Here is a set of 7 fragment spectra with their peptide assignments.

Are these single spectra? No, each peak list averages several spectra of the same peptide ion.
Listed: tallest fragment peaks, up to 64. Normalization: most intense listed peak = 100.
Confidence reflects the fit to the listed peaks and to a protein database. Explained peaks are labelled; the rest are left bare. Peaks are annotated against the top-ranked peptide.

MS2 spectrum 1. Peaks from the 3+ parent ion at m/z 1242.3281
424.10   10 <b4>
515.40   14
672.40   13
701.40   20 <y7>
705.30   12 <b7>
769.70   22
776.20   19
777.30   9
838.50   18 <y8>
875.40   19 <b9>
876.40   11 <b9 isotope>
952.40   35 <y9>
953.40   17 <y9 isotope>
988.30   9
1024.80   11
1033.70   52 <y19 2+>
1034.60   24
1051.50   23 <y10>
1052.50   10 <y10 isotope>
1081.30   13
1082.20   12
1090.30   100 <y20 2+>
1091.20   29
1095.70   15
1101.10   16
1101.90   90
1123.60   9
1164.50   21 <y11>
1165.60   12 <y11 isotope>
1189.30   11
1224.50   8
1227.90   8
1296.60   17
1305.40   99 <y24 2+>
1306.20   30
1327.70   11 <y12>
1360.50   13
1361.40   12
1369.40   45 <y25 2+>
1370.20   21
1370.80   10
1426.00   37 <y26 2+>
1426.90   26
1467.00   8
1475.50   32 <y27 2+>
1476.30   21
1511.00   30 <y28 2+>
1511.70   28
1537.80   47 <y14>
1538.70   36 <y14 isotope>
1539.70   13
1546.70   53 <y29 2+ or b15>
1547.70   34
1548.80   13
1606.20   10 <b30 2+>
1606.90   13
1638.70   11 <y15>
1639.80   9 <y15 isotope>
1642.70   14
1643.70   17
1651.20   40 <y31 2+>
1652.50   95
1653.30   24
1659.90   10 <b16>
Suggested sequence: Q[-17.0265]AQIPLAAVIKPFADIPSNETPLYLVNHGESGPVR
Confidence: very strong
Matched intensity: 53%

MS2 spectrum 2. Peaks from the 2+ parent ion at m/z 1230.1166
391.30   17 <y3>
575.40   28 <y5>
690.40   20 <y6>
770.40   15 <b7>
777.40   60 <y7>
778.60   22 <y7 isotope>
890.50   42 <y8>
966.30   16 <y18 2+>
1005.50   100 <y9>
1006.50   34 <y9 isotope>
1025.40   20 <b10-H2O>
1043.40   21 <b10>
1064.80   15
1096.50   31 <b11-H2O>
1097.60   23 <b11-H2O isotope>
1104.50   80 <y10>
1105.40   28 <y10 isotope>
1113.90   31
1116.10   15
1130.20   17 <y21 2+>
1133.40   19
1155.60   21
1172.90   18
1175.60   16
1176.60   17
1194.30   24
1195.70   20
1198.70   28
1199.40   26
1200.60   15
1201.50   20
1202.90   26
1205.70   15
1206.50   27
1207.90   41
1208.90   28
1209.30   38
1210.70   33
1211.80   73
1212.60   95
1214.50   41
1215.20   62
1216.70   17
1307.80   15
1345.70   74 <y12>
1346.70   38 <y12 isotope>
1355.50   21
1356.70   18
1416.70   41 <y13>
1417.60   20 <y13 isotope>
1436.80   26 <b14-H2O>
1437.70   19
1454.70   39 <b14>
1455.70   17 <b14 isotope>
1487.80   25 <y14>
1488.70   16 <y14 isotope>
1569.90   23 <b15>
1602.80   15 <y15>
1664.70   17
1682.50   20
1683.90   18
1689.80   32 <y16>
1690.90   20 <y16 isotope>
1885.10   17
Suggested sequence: SINVDLQSDAALQVDISDALSER
Confidence: very strong
Matched intensity: 51%

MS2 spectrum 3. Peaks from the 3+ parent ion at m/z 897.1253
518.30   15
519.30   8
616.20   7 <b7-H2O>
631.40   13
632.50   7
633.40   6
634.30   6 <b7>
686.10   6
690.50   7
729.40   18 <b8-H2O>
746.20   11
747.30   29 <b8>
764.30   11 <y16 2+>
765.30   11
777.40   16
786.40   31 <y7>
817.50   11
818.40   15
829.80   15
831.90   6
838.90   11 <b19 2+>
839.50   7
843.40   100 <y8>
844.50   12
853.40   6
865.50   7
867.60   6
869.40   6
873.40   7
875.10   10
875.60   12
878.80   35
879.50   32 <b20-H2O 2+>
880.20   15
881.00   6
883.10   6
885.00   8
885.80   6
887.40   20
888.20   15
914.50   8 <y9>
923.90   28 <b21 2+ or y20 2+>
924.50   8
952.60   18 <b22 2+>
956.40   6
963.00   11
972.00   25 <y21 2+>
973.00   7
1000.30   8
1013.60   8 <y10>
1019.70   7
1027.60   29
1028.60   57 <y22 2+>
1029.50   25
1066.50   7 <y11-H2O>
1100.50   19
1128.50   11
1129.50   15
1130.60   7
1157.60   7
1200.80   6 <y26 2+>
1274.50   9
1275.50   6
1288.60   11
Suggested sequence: SMATSGVIPGGGFIASATAVAGPEVQTGR
Confidence: strong
Matched intensity: 44%

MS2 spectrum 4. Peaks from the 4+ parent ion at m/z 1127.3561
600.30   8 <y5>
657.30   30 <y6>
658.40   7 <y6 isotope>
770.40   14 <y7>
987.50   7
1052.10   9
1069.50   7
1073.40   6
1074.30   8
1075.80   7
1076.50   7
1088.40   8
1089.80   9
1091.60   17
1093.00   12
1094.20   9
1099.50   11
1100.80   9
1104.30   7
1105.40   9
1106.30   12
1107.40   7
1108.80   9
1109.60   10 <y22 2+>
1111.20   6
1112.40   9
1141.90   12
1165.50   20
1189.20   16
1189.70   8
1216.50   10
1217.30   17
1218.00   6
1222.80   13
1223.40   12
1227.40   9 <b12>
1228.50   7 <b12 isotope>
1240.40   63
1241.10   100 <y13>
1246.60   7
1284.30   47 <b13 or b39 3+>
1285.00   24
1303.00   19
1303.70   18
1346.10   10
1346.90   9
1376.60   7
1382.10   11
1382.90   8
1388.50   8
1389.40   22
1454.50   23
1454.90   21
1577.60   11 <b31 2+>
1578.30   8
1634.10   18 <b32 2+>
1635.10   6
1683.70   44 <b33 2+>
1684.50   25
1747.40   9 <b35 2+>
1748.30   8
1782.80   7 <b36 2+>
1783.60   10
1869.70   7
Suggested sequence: SVGGLVAQQQC[+57.0215]VGPLQTPLADVAVVALSHQELVGAATALGEQPVK
Confidence: strong
Matched intensity: 34%

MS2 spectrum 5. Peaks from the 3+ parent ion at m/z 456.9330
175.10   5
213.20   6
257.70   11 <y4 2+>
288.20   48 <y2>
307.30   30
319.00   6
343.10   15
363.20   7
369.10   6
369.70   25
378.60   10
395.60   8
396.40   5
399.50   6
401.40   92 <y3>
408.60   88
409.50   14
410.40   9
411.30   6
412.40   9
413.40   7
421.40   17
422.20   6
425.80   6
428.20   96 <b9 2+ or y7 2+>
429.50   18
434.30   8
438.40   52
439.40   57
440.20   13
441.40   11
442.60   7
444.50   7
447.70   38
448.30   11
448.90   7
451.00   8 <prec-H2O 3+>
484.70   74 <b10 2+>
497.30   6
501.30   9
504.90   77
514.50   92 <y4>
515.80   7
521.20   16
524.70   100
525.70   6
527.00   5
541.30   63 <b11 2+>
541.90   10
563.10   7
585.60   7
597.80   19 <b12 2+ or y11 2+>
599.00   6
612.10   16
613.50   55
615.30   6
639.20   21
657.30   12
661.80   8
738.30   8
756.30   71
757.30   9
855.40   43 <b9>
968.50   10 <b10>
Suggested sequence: SSVALGPDQILLR
Confidence: very strong
Matched intensity: 36%

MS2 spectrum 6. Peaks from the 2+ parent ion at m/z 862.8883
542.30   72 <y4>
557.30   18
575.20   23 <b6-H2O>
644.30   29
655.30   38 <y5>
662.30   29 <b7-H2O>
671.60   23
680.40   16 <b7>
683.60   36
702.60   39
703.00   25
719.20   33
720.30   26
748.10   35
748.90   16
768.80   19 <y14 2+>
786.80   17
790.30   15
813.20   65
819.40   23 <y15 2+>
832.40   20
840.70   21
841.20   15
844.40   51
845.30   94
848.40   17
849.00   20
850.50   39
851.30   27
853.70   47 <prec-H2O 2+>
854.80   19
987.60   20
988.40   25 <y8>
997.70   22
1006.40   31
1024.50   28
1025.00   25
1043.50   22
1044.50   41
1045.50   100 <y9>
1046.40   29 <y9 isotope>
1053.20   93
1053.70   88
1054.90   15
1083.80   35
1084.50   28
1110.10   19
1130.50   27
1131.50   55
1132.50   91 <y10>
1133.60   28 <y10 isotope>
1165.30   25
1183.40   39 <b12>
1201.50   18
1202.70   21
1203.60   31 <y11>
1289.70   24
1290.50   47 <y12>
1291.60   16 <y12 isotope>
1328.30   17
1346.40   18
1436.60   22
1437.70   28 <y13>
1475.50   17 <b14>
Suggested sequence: STVFSASGMCVLYECK
Confidence: very strong
Matched intensity: 34%

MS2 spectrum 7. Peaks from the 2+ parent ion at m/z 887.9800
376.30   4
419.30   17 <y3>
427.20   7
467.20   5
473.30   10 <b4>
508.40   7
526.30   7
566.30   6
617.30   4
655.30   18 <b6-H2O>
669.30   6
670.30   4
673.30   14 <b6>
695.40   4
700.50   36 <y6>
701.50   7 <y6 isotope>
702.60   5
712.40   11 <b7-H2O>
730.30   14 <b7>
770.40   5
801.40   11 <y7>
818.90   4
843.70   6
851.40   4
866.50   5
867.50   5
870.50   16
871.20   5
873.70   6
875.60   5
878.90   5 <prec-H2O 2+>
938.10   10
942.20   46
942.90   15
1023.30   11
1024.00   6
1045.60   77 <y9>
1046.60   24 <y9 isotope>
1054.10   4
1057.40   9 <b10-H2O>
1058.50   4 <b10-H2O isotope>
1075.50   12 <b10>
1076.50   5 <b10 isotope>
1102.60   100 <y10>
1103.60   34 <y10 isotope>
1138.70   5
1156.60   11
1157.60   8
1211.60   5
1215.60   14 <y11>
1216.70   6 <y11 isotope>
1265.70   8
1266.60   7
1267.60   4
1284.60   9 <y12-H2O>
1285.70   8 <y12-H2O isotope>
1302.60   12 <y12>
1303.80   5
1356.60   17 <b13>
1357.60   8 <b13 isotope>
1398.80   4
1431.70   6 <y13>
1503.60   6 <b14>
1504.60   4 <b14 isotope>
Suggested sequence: PFVESLGPFTPAIFPR
Confidence: very strong
Matched intensity: 65%

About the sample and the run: Sampled organism(s): Rattus norvegicus. Peptides were fragmented with CID. Fragments were measured at unit resolution, so match them within 0.5 m/z.